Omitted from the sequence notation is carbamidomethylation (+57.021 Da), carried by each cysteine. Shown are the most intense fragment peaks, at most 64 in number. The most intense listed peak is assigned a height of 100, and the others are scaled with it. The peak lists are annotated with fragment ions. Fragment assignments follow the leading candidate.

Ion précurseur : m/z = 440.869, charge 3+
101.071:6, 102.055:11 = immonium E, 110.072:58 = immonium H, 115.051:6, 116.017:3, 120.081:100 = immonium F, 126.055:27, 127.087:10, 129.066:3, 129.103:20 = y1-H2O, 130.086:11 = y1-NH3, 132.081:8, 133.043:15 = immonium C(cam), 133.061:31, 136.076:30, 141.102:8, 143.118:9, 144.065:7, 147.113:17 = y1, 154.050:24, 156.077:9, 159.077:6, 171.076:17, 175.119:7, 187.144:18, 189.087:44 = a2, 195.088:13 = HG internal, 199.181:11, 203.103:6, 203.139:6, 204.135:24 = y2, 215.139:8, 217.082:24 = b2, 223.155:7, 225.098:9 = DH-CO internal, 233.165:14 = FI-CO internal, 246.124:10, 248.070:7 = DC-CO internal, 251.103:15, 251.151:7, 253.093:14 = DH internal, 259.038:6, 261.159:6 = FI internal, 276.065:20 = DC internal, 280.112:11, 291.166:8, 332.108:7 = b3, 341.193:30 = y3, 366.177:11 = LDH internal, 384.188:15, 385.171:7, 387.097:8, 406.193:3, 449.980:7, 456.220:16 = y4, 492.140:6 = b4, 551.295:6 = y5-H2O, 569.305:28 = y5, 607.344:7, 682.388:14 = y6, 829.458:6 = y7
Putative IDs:
1. SEDCFILDHGK (99%)
PTMs: only the fixed ones | Elemental formula: C56H85N15O20S | Theoretical neutral mass: 1319.5816 Da | Backbone bonds with an ion: 9 of 10 | Observed mass: 1319.585 Da | Order not shown by the fragments: S1-E2

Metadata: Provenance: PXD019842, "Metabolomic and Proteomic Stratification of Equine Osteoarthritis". The sample was obtained from Equus caballus. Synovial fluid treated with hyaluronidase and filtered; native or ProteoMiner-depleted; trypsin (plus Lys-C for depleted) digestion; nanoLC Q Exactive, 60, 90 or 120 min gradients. Sample details: material: synovial fluid; extract: ProteoMiner depleted. Digestion was done with trypsin. The spectra were recorded on Q Exactive.